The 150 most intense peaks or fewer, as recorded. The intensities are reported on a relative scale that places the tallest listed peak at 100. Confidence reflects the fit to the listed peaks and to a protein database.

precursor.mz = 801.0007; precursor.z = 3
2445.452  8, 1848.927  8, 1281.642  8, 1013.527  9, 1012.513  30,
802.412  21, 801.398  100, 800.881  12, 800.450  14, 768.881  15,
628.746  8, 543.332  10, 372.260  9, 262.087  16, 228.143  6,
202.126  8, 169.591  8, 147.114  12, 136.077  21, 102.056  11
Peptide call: NM[+15.9949]AEEFEYDDEPDEQGNPKK
Conf.: 90%
Runners-up: n/a
Theoretical neutral mass: 2399.9700 Da
Share of listed intensity explained: 33%
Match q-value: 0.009
Source protein: Cytochrome c1, heme protein, mitochondrial (CYT1, P07143)
Residues: 127-146
Organism: Saccharomyces cerevisiae
Measured neutral mass: 2399.980 Da
Residues the ladder does not order: N1-M2, A3-E11, P12-Q15, G16-N17, P18-K19
Peak assignments: imm E (102.056) | imm Y (136.077) | y_1 (147.114) | b_2 (262.087) | y_3 (372.260) | y_5 (543.332) | y_9 (1012.513)

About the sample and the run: This sample is of Saccharomyces cerevisiae origin. Sample details: material: mitochondria; genotype: wild type; method: Orbitrap Exploris 480, DDA positive mode. Proteins were subjected to digestion with trypsin. Fragmentation method: HCD.